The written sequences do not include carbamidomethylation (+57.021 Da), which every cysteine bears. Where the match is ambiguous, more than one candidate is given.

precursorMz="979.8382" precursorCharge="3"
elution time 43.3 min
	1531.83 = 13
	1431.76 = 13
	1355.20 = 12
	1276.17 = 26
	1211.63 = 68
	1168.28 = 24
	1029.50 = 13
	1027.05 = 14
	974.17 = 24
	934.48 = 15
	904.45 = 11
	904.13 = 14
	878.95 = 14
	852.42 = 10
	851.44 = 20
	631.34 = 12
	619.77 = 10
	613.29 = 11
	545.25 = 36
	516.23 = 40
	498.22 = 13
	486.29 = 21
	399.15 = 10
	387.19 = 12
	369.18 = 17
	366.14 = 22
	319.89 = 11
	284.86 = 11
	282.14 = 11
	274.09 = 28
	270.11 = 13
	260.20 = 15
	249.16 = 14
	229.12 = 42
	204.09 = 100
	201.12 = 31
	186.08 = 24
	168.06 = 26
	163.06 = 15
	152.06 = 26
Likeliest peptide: VEGTEPTTAFNLFVGNLNFNKSAPELK (very likely, 90%)
Modified residues: none
Elemental formula: C133H205N33O42
Monoisotopic mass: 2936.4920 Da
Precursor mass error: +0.3 ppm
Bond coverage: 7 of 26
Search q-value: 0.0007
Residues whose order the peaks leave open: V1-E2, G3-T4, T7-V14, G15-A23, P24-E25, L26-K27
Annotated peaks:
1211.63: y22++
229.12: b2
516.23: b5
201.12: a2
1276.17: y23++
974.17: p-NH3+++
486.29: y4
369.18: b4-H2O
260.20: y2
1431.76: y13
498.22: b5-H2O
387.19: b4
1355.20: y25++
613.29: b6

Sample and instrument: Proteins digested either in solution (ISD) or by protein aggregation capture (PAC); optional plasma pretreatments coded SMSC and RPR; LC-MS/MS proteomics. Enzymatic digestion was performed using trypsin. The experiment used HCD for fragmentation.